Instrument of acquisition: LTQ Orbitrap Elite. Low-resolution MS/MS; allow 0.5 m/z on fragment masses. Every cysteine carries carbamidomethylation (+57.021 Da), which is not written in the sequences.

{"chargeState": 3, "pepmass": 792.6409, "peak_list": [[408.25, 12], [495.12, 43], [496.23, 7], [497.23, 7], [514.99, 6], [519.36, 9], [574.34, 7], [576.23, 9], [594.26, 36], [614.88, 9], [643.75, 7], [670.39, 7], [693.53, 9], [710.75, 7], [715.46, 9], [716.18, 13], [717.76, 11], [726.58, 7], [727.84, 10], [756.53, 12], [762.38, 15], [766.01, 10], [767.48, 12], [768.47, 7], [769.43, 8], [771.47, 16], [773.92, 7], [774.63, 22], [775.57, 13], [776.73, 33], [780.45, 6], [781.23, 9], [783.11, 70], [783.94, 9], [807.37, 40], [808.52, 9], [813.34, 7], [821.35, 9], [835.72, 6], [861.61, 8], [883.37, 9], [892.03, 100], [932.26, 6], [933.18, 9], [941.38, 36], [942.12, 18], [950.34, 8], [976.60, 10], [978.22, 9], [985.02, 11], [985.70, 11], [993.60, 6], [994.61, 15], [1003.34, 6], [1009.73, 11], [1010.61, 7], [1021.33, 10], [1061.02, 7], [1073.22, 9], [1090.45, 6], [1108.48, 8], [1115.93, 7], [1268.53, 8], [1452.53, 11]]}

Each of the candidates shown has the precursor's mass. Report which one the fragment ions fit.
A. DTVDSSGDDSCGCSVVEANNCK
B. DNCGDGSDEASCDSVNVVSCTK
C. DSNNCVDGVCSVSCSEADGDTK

B = DNCGDGSDEASCDSVNVVSCTK.

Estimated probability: 99%
Peak annotations:
y3 408.25
y4 495.12
y5 594.26
y7 807.37
y9 993.60
y9^2+ 497.23
y10 1108.48
y11 1268.53
y15^2+ 835.72
b8 821.35
b9 950.34
b10 1021.33
b17^2+ 892.03
b18^2+ 941.38
y5-H2O 576.23
y10-H2O 1090.45
y14-H2O^2+ 769.43
b9-NH3 933.18
b10-H2O 1003.34
b15-H2O^2+ 776.73
b19^2+ or y19-H2O^2+ 985.02
y4 M+1 496.23
y7 M+1 808.52